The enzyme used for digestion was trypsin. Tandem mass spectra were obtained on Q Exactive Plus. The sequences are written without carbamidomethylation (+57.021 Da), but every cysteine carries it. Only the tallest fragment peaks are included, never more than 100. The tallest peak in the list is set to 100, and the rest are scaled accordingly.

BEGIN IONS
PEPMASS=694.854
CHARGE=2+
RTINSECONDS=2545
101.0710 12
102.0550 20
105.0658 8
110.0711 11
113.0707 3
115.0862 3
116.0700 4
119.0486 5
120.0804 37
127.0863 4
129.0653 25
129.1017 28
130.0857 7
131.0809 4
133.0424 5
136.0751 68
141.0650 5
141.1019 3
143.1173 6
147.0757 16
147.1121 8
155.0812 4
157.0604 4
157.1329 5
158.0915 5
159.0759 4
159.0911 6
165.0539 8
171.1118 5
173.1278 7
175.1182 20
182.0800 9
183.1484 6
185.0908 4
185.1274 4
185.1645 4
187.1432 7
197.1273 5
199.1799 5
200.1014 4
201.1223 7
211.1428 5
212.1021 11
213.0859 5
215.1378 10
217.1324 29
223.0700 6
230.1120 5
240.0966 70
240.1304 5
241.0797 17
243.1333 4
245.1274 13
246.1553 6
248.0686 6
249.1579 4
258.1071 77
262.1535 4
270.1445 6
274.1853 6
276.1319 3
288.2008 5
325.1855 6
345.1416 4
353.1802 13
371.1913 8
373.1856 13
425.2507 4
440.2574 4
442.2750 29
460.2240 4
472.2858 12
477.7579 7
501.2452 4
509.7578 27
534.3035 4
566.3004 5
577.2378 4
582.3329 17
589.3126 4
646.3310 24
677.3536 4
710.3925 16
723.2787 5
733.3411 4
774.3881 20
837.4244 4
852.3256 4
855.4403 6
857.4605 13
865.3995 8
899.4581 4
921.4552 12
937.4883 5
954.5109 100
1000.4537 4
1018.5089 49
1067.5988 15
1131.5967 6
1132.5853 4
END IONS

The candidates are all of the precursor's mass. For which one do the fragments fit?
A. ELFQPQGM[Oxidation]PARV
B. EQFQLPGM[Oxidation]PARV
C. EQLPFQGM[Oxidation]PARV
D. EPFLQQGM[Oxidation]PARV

C, that is, EQLPFQGM[Oxidation]PARV. The matched b and y ions number 6 for A, 7 for B, 12 for C and 5 for D.

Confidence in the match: firm
Annotated peaks:
y9-CH4SO: 954.5109
b2: 258.1071
b2-H2O: 240.0966
y9: 1018.5089
imm(F): 120.0804
y4: 442.2750
y9(2+): 509.7578
y6: 646.3310
a1: 102.0550
y7: 774.3881
y6-CH4SO: 582.3329
b2-NH3: 241.0797
y7-CH4SO: 710.3925
y10-CH4SO: 1067.5988
int. PFQ: 373.1856
b3-H2O: 353.1802
y8-CH4SO: 857.4605
y8: 921.4552
imm(Q): 101.0710
b3: 371.1913
y9-CH4SO(2+): 477.7579
y10: 1131.5967
y2: 274.1853
a2: 230.1120
y10(2+): 566.3004
y10-CH4SO(2+): 534.3035
y9-NH3(2+): 501.2452
y4-NH3: 425.2507
int. PFQGM[Oxidation]: 577.2378
y5: 589.3126